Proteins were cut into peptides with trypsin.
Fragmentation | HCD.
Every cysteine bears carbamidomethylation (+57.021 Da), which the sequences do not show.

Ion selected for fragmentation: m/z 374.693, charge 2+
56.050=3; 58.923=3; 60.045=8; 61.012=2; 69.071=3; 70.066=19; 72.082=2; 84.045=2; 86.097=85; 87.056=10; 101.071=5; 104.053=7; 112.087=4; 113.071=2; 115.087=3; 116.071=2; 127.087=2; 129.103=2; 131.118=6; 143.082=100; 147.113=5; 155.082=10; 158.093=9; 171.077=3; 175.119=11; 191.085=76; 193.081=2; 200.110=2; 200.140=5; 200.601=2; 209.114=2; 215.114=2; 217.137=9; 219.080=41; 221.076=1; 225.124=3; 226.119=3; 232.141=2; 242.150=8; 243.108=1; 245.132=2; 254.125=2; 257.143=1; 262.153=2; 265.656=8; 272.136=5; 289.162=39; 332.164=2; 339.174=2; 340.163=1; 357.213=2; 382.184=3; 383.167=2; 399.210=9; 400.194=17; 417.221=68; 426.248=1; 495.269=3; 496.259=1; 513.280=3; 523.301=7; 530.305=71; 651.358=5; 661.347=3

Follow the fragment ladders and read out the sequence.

The precursor is at m/z 374.693, its charge is 2+, and its neutral mass is 747.371 Da.

y series | from C-terminus | start H2O + H+ (19.018):
y1 175.119: +156.101 = R
y2 232.141: +57.022 = G
y3 289.162: +57.021 = G
y4 417.221: +128.059 = Q
y5 530.305: +113.084 = L/I
y6 661.347: +131.042 = M
Intact peptide (MH+) less the final y ion: 87.03 = S

Here is the b series, read from the N-terminus and starting from a proton (1.007):
b2 219.080: +218.073 = a gap that fits A + M(+15.99), or M + S (order open)
b3 332.164: +113.084 = L/I

The match is the peptide SMIQGGR. Its calculated mass is 747.370 Da. Telling L from I takes more than these masses.

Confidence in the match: 99%
Fragment assignments: {"60.045": "a1", "84.045": "immonium Q-NH3", "86.097": "immonium L/I", "101.071": "immonium Q", "104.053": "immonium M", "112.087": "immonium R-NH3", "158.093": "y1-NH3", "175.119": "y1", "191.085": "a2", "200.601": "y4-NH3++", "209.114": "y4++", "215.114": "y2-NH3", "217.137": "int. MI-CO", "219.080": "b2", "232.141": "y2", "242.150": "int. IQ", "243.108": "int. QGG", "245.132": "int. MI", "257.143": "y5-NH3++", "265.656": "y5++", "272.136": "y3-NH3", "289.162": "y3", "332.164": "b3", "399.210": "y4-H2O", "400.194": "y4-NH3", "417.221": "y4", "513.280": "y5-NH3", "530.305": "y5", "661.347": "y6"}